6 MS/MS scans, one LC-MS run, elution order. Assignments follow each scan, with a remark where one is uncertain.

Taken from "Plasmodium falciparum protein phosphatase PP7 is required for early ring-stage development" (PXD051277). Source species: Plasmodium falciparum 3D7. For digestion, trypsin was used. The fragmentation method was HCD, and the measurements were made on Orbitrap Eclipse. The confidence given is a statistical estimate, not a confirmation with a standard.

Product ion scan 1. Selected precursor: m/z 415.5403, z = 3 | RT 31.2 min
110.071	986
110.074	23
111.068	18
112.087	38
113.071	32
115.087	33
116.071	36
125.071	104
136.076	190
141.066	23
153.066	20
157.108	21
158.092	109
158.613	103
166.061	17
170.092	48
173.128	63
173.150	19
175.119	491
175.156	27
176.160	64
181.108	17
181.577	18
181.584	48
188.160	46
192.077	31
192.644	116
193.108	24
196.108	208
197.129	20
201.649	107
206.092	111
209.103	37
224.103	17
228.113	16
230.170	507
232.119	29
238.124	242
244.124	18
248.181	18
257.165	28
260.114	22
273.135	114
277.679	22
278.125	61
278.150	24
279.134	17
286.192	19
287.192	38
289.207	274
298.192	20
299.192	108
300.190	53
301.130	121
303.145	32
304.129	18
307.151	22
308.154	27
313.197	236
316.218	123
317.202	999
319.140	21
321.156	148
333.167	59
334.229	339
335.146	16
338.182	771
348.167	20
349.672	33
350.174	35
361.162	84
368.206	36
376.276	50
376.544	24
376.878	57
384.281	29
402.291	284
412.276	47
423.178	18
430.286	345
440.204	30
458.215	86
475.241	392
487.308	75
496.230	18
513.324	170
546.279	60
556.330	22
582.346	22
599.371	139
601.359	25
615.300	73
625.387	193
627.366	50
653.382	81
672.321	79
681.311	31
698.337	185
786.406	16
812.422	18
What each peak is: y1+ = 175.12, y2+ = 338.18, y3+ = 475.24, y3++ = 238.12, y4+ = 546.28, b1+ = 317.20, b2+ = 430.29, b4+ = 698.34, y1-H2O+ = 157.11, y1-NH3+ = 158.09, y2-NH3+ = 321.16, y3-NH3+ = 458.22, y5-H3PO4+ = 615.30, y5-H3PO4++ = 308.15, b2-H2O+ = 412.28, b3-H2O+ = 513.32, a1+ = 289.21, a2+ = 402.29, internal AH-CO = 181.11, internal AH = 209.10, internal HY-CO = 273.14, internal HY = 301.13, imm H = 110.07, imm R-NH3 = 112.09, imm Y = 136.08, tag ion = 230.17
Interpretation: [TMT6plex]-SITS[Phospho]AHYR at M+1
P(correct): 70%
Could also be: [TMT6plex]-SIT[Phospho]SAHYR at M+1, 25%
The fragments leave the site open.
Species: Plasmodium falciparum

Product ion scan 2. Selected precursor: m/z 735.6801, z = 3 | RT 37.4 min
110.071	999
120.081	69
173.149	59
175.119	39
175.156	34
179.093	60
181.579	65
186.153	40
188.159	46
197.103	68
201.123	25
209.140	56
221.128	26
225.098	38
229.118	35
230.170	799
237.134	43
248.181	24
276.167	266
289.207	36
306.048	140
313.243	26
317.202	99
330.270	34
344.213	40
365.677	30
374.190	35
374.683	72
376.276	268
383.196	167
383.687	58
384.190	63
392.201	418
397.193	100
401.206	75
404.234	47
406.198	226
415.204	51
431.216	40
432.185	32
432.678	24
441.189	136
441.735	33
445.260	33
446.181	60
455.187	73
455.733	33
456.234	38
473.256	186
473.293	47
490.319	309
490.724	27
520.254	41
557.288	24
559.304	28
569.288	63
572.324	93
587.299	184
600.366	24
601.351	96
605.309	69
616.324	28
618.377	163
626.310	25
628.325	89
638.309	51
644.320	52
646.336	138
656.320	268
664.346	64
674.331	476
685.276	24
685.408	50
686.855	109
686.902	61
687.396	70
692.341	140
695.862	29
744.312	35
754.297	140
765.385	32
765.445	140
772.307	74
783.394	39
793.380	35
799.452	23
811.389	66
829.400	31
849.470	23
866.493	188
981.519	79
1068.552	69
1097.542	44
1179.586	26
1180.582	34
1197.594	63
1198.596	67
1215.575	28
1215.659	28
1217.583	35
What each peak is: y1+ = 376.28, y2+ = 490.32, y3+ = 618.38, y4+ = 765.45, y5+ = 866.49, b1+ = 317.20, b2+ = 404.23, b4+ = 685.28, b5+ = 772.31, b6++ = 455.19, y2-NH3+ = 473.29, y3-H2O+ = 600.37, y3-NH3+ = 601.35, y5-NH3+ = 849.47, y8-NH3+ = 1179.59, b3-H3PO4+ = 473.26, b4-H3PO4+ = 587.30, b5-H3PO4+ = 674.33, b5-H2O+ = 754.30, b6-H3PO4+ = 811.39, b6-H3PO4++ = 406.20, b6-H2O++ = 446.18, b7-H3PO4++ = 455.73, b8-H3PO4++ = 520.25, a1+ = 289.21, a5+ = 744.31, internal SH-CO = 197.10, internal VE-CO = 201.12, internal HV-CO = 209.14, internal SH = 225.10, internal VE = 229.12, internal HV = 237.13, imm H = 110.07, imm F = 120.08, tag ion = 230.17, b7-H3PO4++ iso1 = 456.23, y8-NH3+ iso1 = 1180.58
Interpretation: [TMT6plex]-SSS[Phospho]NSHVESNTFQNK[TMT6plex] at M+1
P(correct): 65%
Could also be: [TMT6plex]-SSSNSHVES[Phospho]N[Deamidated]TFQNK[TMT6plex], 20%
Species: Plasmodium falciparum

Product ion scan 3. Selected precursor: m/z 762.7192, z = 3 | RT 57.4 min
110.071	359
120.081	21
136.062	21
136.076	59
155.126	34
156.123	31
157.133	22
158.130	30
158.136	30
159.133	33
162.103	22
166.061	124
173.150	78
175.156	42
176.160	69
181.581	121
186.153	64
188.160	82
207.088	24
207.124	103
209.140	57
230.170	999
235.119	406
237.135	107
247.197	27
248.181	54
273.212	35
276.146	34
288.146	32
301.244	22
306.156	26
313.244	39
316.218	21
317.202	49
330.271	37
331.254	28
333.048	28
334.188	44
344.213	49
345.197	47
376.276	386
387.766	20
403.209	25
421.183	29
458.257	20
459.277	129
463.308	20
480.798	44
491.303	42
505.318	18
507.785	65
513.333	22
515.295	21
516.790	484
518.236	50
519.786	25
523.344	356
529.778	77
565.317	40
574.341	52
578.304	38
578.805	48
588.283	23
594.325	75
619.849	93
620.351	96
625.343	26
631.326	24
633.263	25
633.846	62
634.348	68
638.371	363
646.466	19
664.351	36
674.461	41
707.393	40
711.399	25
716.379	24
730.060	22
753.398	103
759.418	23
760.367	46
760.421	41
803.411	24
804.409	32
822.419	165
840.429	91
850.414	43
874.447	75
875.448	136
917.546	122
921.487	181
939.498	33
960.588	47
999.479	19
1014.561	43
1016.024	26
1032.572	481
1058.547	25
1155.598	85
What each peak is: y1+ = 376.28, y2+ = 523.34, y3+ = 638.37, y4+ = 753.40, b1+ = 317.20, b2+ = 674.46, b4+ = 917.55, b4++ = 459.28, b5+ = 1032.57, b5++ = 516.79, b6++ = 565.32, b7++ = 633.85, y5-H3PO4+ = 822.42, y6-H3PO4+ = 921.49, y7-H3PO4+ = 1058.55, y7-H3PO4++ = 529.78, y8-H3PO4+ = 1155.60, y8-H3PO4++ = 578.30, b5-H2O+ = 1014.56, b5-H2O++ = 507.79, a2+ = 646.47, internal PH-CO = 207.12, internal HV-CO = 209.14, internal PH = 235.12, internal HV = 237.14, internal PHV = 334.19, internal K[TMT6plex]QDD = 716.38, imm H = 110.07, imm F = 120.08, tag ion = 230.17, y8-H3PO4++ iso1 = 578.81, b7++ iso1 = 634.35
Interpretation: [TMT6plex]-SK[TMT6plex]QDDPHVS[Phospho]N[Deamidated]DFK[TMT6plex] at M+1
P(correct): 90%
Could also be: -
Chemical formula: C88[13C]12H157N21[15N]3O34P; Bond coverage: 10 of 12; Species: Plasmodium falciparum

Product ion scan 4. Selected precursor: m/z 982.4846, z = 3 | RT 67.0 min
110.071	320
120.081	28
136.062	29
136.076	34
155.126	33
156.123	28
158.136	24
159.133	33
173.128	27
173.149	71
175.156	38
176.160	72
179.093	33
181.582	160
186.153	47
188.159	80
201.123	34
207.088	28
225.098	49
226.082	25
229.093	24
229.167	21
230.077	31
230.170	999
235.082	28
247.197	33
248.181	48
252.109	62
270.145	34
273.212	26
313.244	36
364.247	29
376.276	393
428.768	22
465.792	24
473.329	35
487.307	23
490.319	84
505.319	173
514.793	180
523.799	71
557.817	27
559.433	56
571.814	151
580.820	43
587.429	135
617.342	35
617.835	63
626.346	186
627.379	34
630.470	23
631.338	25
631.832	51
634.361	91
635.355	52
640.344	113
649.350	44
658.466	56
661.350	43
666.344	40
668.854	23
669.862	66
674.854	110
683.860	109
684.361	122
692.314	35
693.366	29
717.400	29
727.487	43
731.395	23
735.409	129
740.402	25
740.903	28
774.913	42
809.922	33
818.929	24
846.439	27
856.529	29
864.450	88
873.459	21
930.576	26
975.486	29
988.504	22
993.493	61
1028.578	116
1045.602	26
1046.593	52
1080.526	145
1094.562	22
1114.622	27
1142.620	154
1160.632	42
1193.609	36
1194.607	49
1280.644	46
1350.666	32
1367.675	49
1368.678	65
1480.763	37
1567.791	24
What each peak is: y1+ = 376.28, y2+ = 505.32, y3+ = 634.36, y4+ = 735.41, y5+ = 864.45, y6+ = 993.49, y7+ = 1080.53, y8+ = 1193.61, y9+ = 1280.64, y10+ = 1367.68, y11+ = 1480.76, y12+ = 1567.79, b1+ = 587.43, b2+ = 658.47, y2-H2O+ = 487.31, y4-H2O+ = 717.40, y5-H2O+ = 846.44, y6-H2O+ = 975.49, b3-H3PO4+ = 727.49, b3-H3PO4++ = 364.25, b4-H3PO4+ = 856.53, b4-H3PO4++ = 428.77, b6-H3PO4+ = 1028.58, b6-H3PO4++ = 514.79, b7-H3PO4+ = 1142.62, b7-H3PO4++ = 571.81, b8-H3PO4++ = 640.34, b9-H3PO4++ = 683.86, b10-H3PO4++ = 740.40, a1+ = 559.43, a2+ = 630.47, internal SL-CO = 173.13, internal SL = 201.12, internal HS-H2O = 207.09, internal HS = 225.10, internal DN = 230.08, internal NH = 252.11, imm H = 110.07, tag ion = 230.17, b9-H3PO4++ iso1 = 684.36, b10-H3PO4++ iso1 = 740.90, y8+ iso1 = 1194.61, y10+ iso1 = 1368.68
Interpretation: [TMT6plex]-K[TMT6plex]AS[Phospho]EGDNHSLSSLSEETEEK[TMT6plex] at M+1
P(correct): 95%
Could also be: [TMT6plex]-K[TMT6plex]ASEGDNHS[Phospho]LSSLSEETEEK[TMT6plex] at M+1, 5%
The fragments leave the site open.
Chemical formula: C111[13C]12H202N28[15N]3O49P; Bond coverage: 14 of 19; Species: Plasmodium falciparum

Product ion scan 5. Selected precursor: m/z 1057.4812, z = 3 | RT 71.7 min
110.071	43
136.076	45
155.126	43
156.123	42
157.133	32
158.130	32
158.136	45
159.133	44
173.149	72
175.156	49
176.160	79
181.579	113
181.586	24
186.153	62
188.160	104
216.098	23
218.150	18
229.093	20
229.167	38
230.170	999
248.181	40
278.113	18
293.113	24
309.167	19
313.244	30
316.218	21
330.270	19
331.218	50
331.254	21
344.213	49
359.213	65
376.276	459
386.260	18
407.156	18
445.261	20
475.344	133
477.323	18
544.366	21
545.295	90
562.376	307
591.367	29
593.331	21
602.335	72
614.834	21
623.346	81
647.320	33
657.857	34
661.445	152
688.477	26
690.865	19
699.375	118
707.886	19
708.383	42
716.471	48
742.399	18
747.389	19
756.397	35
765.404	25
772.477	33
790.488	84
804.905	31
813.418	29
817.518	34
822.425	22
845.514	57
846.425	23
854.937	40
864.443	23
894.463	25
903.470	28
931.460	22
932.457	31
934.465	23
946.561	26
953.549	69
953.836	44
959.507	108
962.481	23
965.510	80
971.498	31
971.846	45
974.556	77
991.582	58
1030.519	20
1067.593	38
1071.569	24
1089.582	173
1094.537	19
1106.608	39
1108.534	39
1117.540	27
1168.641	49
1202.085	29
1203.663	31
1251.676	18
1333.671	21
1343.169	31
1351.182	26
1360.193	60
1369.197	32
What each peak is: y1+ = 376.28, y2+ = 475.34, y3+ = 562.38, y4+ = 661.45, y5+ = 790.49, y6+ = 953.55, y7+ = 1067.59, b1+ = 359.21, b2+ = 716.47, b3+ = 845.51, b4+ = 974.56, b5+ = 1089.58, b5++ = 545.30, b6++ = 623.35, y3-H2O+ = 544.37, y5-H2O+ = 772.48, b5-H2O+ = 1071.57, b6-NH3++ = 614.83, b7-H3PO4++ = 657.86, b8-H3PO4++ = 708.38, b9-H3PO4++ = 765.40, b10-H3PO4++ = 822.43, a1+ = 331.22, a2+ = 688.48, a3+ = 817.52, a4+ = 946.56, internal NYE = 407.16, imm Y = 136.08, tag ion = 230.17
Interpretation: [TMT6plex]-EK[TMT6plex]EEDRS[Phospho]TNNT[Phospho]T[Phospho]NYEVSVK[TMT6plex]
P(correct): 80%
Could also be: [TMT6plex]-EK[TMT6plex]EEDRS[Phospho]T[Phospho]NNT[Phospho]TNYEVSVK[TMT6plex], 10%; [TMT6plex]-EK[TMT6plex]EEDRST[Phospho]NNT[Phospho]T[Phospho]NYEVSVK[TMT6plex], 5%
The fragments leave the site open.
Species: Plasmodium falciparum

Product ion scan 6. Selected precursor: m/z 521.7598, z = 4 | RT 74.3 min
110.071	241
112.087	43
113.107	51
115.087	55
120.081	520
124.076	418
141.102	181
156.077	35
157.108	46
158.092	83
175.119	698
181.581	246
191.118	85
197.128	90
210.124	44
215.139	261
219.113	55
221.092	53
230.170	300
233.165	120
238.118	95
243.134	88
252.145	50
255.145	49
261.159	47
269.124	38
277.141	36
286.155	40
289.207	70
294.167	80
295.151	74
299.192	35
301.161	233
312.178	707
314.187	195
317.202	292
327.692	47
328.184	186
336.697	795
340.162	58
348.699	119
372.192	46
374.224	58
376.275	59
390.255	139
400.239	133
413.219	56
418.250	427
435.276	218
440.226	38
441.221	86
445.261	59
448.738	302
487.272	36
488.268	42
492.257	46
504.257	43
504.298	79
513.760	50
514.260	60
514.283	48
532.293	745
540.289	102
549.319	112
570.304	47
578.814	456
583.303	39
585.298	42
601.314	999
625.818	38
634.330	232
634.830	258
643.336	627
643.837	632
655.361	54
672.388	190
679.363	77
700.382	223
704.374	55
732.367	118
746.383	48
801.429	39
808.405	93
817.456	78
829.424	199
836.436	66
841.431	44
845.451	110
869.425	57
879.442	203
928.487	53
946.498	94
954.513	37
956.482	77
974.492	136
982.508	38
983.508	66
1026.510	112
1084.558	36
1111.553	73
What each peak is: y1+ = 175.12, y2+ = 312.18, y3+ = 441.22, y4+ = 540.29, y5++ = 348.70, y6++ = 413.22, y7++ = 448.74, y9++ = 578.81, y10++ = 643.34, b1+ = 317.20, b2+ = 418.25, b3+ = 532.29, y1-H2O+ = 157.11, y1-NH3+ = 158.09, y2-H2O+ = 294.17, y2-NH3+ = 295.15, y5-NH3+ = 679.36, y6-NH3+ = 808.41, y7-NH3+ = 879.44, y7-NH3++ = 440.23, y8-NH3+ = 1026.51, y8-NH3++ = 513.76, y9-NH3++ = 570.30, y10-H2O++ = 634.33, b2-H2O+ = 400.24, b3-H2O+ = 514.28, b4-H3PO4+ = 601.31, b5-H3PO4+ = 700.38, b6-H3PO4+ = 829.42, a1+ = 289.21, a2+ = 390.26, a3+ = 504.30, internal FA-CO = 191.12, internal EL-CO = 215.14, internal FA = 219.11, internal LF-CO = 233.17, internal EL = 243.13, internal LF = 261.16, internal FAER = 504.26, internal ERVE = 514.26, imm H = 110.07, imm R-NH3 = 112.09, imm F = 120.08, tag ion = 230.17, y10-H2O++ iso1 = 634.83, y10++ iso1 = 643.84
Interpretation: [TMT6plex]-STNS[Phospho]VELFAERVEHR at M+1
P(correct): 99%
Could also be: -
Chemical formula: C83[13C]4H141N25[15N]O31P; Bond coverage: 12 of 14; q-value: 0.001; Species: Plasmodium falciparum